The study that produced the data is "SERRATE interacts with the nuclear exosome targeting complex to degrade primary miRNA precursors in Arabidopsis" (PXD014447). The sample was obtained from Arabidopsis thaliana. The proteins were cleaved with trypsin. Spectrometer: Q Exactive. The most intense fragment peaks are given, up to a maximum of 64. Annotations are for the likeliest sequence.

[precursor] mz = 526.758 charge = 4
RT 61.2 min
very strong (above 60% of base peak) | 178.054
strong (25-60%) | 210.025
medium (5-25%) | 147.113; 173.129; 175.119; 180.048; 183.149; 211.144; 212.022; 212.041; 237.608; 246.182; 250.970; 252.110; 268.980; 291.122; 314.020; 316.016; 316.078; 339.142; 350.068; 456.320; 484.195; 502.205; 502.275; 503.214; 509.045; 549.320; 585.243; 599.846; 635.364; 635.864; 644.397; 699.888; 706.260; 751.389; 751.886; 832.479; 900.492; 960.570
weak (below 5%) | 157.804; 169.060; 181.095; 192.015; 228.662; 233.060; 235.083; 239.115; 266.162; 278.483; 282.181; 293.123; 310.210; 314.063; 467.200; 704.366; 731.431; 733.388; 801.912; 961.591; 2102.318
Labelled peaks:
147.113	y1
228.662	y4^2+
235.083	b2-NH3
246.182	y2
252.110	b2
293.123	b5-H2O^2+
339.142	b3
456.320	y4
484.195	b4-H2O
502.205	b4
549.320	y10^2+
585.243	b5-H2O
599.846	y11^2+
635.364	y12^2+
635.864	y12^2+ 13C
644.397	y6
699.888	y13^2+
706.260	b6
731.431	y7
751.389	y14^2+
751.886	y14^2+ 13C
801.912	y15^2+
832.479	y8
960.570	y9
Call: HNSYTCEATHKTSTSPIVK - near certain, 99%
Modified residues: none
Molecular formula: C89H142N26O31S
Precursor neutral mass: 2103.003 Da
Stretches of unproven order: H1-N2, T14-S15, P16-I17